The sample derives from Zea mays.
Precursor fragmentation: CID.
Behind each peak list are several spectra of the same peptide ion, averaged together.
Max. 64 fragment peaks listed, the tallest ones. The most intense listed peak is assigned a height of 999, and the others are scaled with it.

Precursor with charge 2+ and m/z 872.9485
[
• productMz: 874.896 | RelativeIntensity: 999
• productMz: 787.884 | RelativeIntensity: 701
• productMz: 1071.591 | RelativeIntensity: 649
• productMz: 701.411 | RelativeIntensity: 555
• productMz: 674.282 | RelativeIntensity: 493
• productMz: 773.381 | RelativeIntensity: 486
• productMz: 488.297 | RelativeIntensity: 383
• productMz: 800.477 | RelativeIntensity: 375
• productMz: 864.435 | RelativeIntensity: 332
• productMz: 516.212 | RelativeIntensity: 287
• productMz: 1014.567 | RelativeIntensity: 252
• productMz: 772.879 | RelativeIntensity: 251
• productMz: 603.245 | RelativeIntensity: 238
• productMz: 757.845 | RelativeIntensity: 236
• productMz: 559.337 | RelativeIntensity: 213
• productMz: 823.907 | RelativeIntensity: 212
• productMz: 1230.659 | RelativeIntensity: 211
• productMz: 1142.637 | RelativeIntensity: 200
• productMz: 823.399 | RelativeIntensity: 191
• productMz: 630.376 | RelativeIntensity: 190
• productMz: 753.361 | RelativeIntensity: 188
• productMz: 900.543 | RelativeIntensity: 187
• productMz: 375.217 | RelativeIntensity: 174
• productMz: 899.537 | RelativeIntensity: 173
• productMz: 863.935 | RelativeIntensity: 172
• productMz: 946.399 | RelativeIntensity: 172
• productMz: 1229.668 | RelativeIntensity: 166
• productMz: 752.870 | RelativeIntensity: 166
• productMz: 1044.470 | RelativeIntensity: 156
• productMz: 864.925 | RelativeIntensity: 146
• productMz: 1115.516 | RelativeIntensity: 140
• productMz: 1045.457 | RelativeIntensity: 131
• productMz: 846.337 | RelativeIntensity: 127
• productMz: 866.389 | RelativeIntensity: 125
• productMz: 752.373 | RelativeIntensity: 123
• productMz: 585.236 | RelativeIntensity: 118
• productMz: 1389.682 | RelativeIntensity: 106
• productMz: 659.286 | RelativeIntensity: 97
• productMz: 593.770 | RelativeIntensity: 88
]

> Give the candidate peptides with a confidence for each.
VAAGGC[+57.0215]SAGDVVAAALVEK, probability 99%

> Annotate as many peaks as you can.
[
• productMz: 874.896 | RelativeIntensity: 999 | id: n/a
• productMz: 787.884 | RelativeIntensity: 701 | id: y17 2+
• productMz: 1071.591 | RelativeIntensity: 649 | id: y11
• productMz: 701.411 | RelativeIntensity: 555 | id: y7
• productMz: 674.282 | RelativeIntensity: 493 | id: b8
• productMz: 773.381 | RelativeIntensity: 486 | id: n/a
• productMz: 488.297 | RelativeIntensity: 383 | id: y4
• productMz: 800.477 | RelativeIntensity: 375 | id: y8
• productMz: 864.435 | RelativeIntensity: 332 | id: parent-NH3 2+
• productMz: 516.212 | RelativeIntensity: 287 | id: b6
• productMz: 1014.567 | RelativeIntensity: 252 | id: y10
• productMz: 772.879 | RelativeIntensity: 251 | id: n/a
• productMz: 603.245 | RelativeIntensity: 238 | id: b7
• productMz: 757.845 | RelativeIntensity: 236 | id: n/a
• productMz: 559.337 | RelativeIntensity: 213 | id: y5
• productMz: 823.907 | RelativeIntensity: 212 | id: y18 2+ M+1
• productMz: 1230.659 | RelativeIntensity: 211 | id: y13 M+1
• productMz: 1142.637 | RelativeIntensity: 200 | id: y12
• productMz: 823.399 | RelativeIntensity: 191 | id: y18 2+
• productMz: 630.376 | RelativeIntensity: 190 | id: y6
• productMz: 753.361 | RelativeIntensity: 188 | id: y16 2+ M+2
• productMz: 900.543 | RelativeIntensity: 187 | id: y9 M+1
• productMz: 375.217 | RelativeIntensity: 174 | id: y3
• productMz: 899.537 | RelativeIntensity: 173 | id: y9
• productMz: 863.935 | RelativeIntensity: 172 | id: parent-H2O 2+
• productMz: 946.399 | RelativeIntensity: 172 | id: n/a
• productMz: 1229.668 | RelativeIntensity: 166 | id: y13
• productMz: 752.870 | RelativeIntensity: 166 | id: y16 2+ M+1
• productMz: 1044.470 | RelativeIntensity: 156 | id: b12
• productMz: 864.925 | RelativeIntensity: 146 | id: parent-NH3 2+ M+1
• productMz: 1115.516 | RelativeIntensity: 140 | id: b13
• productMz: 1045.457 | RelativeIntensity: 131 | id: b12 M+1
• productMz: 846.337 | RelativeIntensity: 127 | id: b10
• productMz: 866.389 | RelativeIntensity: 125 | id: n/a
• productMz: 752.373 | RelativeIntensity: 123 | id: y16 2+
• productMz: 585.236 | RelativeIntensity: 118 | id: b7-H2O
• productMz: 1389.682 | RelativeIntensity: 106 | id: y14
• productMz: 659.286 | RelativeIntensity: 97 | id: n/a
• productMz: 593.770 | RelativeIntensity: 88 | id: n/a
]

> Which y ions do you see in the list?
y3, y4, y5, y6, y7, y8, y9, y10, y11, y12, y13, y14, y16, y17 and y18.

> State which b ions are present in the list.
b6, b7, b8, b10, b12 and b13.

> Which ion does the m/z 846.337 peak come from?
Peak at m/z 846.337, assigned b10: the first 10 residues (VAAGGCSAGD), charge 1+.